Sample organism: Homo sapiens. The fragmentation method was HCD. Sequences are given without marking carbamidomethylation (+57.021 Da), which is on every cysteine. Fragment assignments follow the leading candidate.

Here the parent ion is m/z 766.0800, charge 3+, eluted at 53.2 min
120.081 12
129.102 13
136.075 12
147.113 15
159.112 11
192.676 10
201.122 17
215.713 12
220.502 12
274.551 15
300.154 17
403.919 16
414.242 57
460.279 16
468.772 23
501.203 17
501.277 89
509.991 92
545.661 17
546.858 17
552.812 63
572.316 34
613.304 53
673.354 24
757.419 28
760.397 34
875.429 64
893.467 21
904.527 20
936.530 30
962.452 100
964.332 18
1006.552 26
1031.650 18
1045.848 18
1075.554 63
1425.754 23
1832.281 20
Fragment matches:
- 414.242: y4+
- 501.277: y5+
- 572.316: y6+
- 673.354: y7+
- 760.397: y8+
- 875.429: y9+
- 962.452: y10+
- 1075.554: y11+
- 1006.552: y20++
- 613.304: b5+
- 936.530: b8+
- 468.772: b8++
- 552.812: b10-H2O++
- 201.122: int(SL)
- 120.081: immonium F
Best match: FHSLQPLLVSVLSDSTASPAAR
Chance of being right: 99%
Formula: C102H166N28O32; Share of listed intensity explained: 60%; Bonds covered: 11 of 21; Protein match: Interferon-related developmental regulator 2 (IFRD2, Q12894); Position in protein: 159-180; Measured neutral mass: 2295.218 Da; Residues whose order the peaks leave open: F1-H2, S3-Q5, P6-L8, V9-V11, P19-R22